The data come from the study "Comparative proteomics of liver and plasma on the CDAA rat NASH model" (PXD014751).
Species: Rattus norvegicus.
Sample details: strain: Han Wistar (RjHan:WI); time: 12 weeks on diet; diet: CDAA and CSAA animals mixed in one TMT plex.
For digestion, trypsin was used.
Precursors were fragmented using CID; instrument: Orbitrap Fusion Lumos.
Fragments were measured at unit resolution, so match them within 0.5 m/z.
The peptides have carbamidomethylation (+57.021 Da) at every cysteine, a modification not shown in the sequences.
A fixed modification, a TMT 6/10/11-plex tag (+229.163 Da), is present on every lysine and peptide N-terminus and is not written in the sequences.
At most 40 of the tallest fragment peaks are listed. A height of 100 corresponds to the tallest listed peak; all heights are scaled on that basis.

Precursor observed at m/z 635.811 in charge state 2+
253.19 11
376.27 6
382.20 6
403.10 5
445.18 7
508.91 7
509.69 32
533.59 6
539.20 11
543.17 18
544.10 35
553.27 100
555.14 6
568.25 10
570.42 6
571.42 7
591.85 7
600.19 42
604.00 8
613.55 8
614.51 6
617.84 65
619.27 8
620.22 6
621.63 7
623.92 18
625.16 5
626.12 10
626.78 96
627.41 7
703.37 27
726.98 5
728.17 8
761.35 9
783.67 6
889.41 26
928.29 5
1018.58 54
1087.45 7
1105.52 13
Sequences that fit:
- LSLCGEESF (99%)
Modifications: only the fixed ones; Matched intensity: 39%; Bonds covered: 6 of 8; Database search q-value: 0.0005; Protein match: Phosphoglucomutase-1 (Pgm1, P38652); Species: Rattus norvegicus; Neutral mass: 1269.607 Da; Stretches of unproven order: S2-L3, G5-E6
Interpreted peaks: y2 = 253.19, y3 = 382.20, y5 = 568.25, y6 = 728.17, y8 = 928.29, b3 = 543.17, b4 = 703.37, b6 = 889.41, b7 = 1018.58, b8 = 1105.52, b8-H2O = 1087.45, precursor-H2O²⁺ = 626.78